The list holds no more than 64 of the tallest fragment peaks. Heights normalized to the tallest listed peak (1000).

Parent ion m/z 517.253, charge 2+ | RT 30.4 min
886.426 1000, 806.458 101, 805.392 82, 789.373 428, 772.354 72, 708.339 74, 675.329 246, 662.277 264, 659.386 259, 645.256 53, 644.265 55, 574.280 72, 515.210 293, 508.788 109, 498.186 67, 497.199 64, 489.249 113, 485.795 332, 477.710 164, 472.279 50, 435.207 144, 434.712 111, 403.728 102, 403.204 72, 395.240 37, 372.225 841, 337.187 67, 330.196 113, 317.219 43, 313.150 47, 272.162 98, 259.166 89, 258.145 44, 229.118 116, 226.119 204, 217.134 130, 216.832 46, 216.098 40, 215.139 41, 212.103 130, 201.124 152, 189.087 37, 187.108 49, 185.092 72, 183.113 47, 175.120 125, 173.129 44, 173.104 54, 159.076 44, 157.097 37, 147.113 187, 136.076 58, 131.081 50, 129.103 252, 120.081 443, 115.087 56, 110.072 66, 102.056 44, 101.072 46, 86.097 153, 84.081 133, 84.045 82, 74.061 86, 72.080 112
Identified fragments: 147.113 y1, 372.225 y3, 574.280 y5, 675.329 y6, 789.373 y7, 886.426 y8, 662.277 b6, 129.103 y1-H2O, 258.145 y2-NH3, 772.354 y7-NH3, 434.712 y8-H2O 2+, 435.207 y8-NH3 2+, 644.265 b6-H2O, 645.256 b6-NH3, 217.134 a2, 189.087 int. TS, 212.103 int. PN, 216.098 int. NT, 226.119 int. PQ, 313.150 int. PNT, 515.210 int. PNTSD, 74.061 T immonium, 84.045 Q-NH3 immonium, 84.081 K-NH3 immonium, 101.072 Q immonium, 120.081 F immonium
ID: FPNTSDPQK
Confidence: 99%
Theoretical neutral mass: 1032.4876 Da
Matched intensity: 62%
Bonds covered: 6 of 8
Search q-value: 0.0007
Organism: Homo sapiens
Measured neutral mass: 1032.491 Da

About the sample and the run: Organism of origin: Homo sapiens. Conditions of this sample: extract: MHC class I immunoprecipitated peptides. Take into account that no protease digestion was applied to these peptides. Spectra from orbitrap.